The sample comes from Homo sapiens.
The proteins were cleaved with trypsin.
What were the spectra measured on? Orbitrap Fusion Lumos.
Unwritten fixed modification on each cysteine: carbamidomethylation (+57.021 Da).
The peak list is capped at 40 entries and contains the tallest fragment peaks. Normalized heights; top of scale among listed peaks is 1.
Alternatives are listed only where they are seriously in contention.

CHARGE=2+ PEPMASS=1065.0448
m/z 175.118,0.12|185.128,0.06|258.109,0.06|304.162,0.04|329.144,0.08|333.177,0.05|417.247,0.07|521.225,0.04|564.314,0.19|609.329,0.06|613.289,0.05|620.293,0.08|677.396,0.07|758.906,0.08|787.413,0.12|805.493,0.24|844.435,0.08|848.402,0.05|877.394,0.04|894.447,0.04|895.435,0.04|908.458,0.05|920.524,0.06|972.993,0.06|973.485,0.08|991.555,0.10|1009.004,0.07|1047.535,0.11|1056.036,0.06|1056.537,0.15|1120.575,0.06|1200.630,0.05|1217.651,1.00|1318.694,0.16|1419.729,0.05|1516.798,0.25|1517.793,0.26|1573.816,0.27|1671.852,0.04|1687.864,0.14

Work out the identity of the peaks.
175.118,y1
185.128,b2
258.109,internal-AEG
304.162,y2
329.144,internal-AEGA
417.247,y3
564.314,y4
609.329,y10(2+)
613.289,b7
677.396,y5
758.906,y13(2+)
787.413,y14(2+)
805.493,y6
844.435,y15(2+)
908.458,y17(2+)
920.524,y7
972.993,y18(2+)
991.555,y8
1056.036,parent-H2O(2+)
1056.537,parent-NH3(2+)
1200.630,y10-NH3
1217.651,y10
1318.694,y11
1516.798,y13
1517.793,y13 13C
1573.816,y14
1687.864,y15

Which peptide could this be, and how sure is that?
IAEGANGPTTPEADKIFLER - 0.99

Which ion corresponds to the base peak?
The peak at m/z 1217.651 is assigned to y10, which represents the last 10 residues (PEADKIFLER), charge 1+.

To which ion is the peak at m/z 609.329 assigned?
The annotation at m/z 609.329 is y10(2+), which stands for the last 10 residues (PEADKIFLER), charge 2+.